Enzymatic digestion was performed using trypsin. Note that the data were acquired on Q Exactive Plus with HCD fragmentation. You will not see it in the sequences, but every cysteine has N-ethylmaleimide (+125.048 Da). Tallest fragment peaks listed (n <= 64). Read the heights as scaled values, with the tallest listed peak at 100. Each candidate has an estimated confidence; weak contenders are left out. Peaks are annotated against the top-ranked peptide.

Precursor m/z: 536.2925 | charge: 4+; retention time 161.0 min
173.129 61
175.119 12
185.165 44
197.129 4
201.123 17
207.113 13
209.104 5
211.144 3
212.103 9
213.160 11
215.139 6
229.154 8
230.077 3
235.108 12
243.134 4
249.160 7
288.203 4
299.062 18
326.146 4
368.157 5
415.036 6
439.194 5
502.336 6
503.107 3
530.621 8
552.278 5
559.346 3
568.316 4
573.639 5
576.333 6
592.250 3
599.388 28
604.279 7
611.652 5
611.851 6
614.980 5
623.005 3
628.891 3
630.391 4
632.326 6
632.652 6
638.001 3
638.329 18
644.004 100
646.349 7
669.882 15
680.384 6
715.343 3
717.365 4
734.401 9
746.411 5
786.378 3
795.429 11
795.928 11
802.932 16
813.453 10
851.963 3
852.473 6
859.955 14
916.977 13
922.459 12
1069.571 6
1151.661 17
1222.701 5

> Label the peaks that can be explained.
y15^3 at 644.00; a2 at 185.17; y12^2 at 802.93; y10^2 at 669.88; y13^2 at 859.96; y14^2 at 916.98; y1 at 175.12; b2 at 213.16; y11^2 at 734.40; y8 at 1069.57; y4 at 502.34; y14^3 at 611.65; y13^3 at 573.64; int(PNN) at 326.15; y2 at 288.20; int(PNNHE) at 592.25

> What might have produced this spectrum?
VIPNNHELRPCLETILR (secure, 99%)

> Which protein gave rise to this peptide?
LMBR1 domain-containing protein 2 homolog (CG8135, Q8MRQ4), residues 250 to 266.